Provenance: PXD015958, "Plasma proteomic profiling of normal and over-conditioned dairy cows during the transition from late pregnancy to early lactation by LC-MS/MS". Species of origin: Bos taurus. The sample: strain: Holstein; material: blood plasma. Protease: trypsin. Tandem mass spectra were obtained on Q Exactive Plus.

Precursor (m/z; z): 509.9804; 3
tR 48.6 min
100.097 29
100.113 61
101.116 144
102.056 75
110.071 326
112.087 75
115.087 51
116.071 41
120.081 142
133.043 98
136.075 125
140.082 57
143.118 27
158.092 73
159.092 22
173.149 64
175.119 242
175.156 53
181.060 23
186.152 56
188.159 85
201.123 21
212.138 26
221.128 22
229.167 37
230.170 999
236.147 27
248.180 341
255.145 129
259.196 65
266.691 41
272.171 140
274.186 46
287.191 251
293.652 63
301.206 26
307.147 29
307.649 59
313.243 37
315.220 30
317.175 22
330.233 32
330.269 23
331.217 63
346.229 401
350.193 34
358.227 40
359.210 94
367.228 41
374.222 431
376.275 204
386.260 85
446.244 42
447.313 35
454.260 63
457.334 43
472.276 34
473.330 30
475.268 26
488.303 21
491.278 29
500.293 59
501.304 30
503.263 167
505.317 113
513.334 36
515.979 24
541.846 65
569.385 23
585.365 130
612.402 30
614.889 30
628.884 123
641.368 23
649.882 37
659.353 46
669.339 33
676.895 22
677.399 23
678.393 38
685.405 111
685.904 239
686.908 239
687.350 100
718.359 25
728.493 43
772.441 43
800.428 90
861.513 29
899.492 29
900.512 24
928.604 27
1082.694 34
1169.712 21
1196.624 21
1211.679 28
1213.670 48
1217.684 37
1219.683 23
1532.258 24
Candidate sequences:
1. (tmt)-GK(succ)LGDVK(tmt)PR [good]
Modified residues: a TMT 6/10/11-plex tag on the N-terminus, succinylation on K2 and a TMT 6/10/11-plex tag on K7 | Chemical formula: C62[13C]8H120N16[15N]2O19 | Backbone bonds with an ion: 6 of 8 | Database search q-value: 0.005 | Species: Bos taurus | Residues whose order the peaks leave open: K2-G4
Interpreted peaks:
112.087,imm(R-NH3)
158.092,y(1)-NH3
175.119,y(1)
230.170,intact tag
255.145,y(2)-NH3
259.196,a(1)
272.171,y(2)
287.191,b(1)
315.220,y(3)++
612.402,y(3)-NH3
628.884,b(7)++
677.399,b(8)++
685.405,b(4)
728.493,y(4)
772.441,a(5)
800.428,b(5)
899.492,b(6)